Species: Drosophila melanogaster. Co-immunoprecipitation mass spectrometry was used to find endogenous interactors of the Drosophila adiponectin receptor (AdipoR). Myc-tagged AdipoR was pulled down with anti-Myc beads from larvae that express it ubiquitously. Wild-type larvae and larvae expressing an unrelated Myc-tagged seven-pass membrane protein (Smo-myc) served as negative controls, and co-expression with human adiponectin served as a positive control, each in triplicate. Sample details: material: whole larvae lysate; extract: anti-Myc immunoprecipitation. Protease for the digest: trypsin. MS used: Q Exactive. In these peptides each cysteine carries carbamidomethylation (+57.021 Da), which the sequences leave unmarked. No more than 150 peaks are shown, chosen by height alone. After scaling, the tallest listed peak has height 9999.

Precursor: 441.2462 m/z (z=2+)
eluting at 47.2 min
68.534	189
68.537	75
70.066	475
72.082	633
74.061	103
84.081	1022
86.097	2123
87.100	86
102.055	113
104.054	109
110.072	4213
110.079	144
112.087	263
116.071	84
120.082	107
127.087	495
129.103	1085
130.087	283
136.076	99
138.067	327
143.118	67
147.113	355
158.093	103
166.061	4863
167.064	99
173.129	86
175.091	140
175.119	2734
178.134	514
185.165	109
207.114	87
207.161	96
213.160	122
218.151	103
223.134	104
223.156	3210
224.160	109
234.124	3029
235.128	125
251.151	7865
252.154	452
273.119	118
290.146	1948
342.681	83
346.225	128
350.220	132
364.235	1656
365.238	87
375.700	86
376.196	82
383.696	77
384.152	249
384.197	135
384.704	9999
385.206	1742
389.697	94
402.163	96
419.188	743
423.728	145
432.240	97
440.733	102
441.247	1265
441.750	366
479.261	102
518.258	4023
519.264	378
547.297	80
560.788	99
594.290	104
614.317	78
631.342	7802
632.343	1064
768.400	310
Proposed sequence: IHLVEDR (99%)
PTMs: none | Molecular formula: C38H64N12O12 | Calculated monoisotopic mass: 880.4767 Da | Precursor error: +1.3 ppm | Share of listed intensity explained: 78% | Protein's organism: Drosophila melanogaster
Fragment annotation: 175.119 y1, 290.146 y2, 419.188 y3, 518.258 y4, 631.342 y5, 768.400 y6, 384.704 y6^2+, 251.151 b2, 364.235 b3, 158.093 y1-NH3, 273.119 y2-NH3, 402.163 y3-NH3, 614.317 y5-NH3, 375.700 y6-H2O^2+, 346.225 b3-H2O, 223.156 a2, 432.240 precursor-H2O^2+, 441.247 precursor^2+, 185.165 int. LV-CO, 213.160 int. LV, 350.220 int. HLV, 479.261 int. HLVE, 72.082 immonium V, 86.097 immonium L/I, 102.055 immonium E, 110.072 immonium H, 112.087 immonium R-NH3, 87.100 immonium L/I iso1, 224.160 a2 iso1, 252.154 b2 iso1, 365.238 b3 iso1, 385.206 y6^2+ iso1, 441.750 precursor^2+ iso1, 519.264 y4 iso1, 632.343 y5 iso1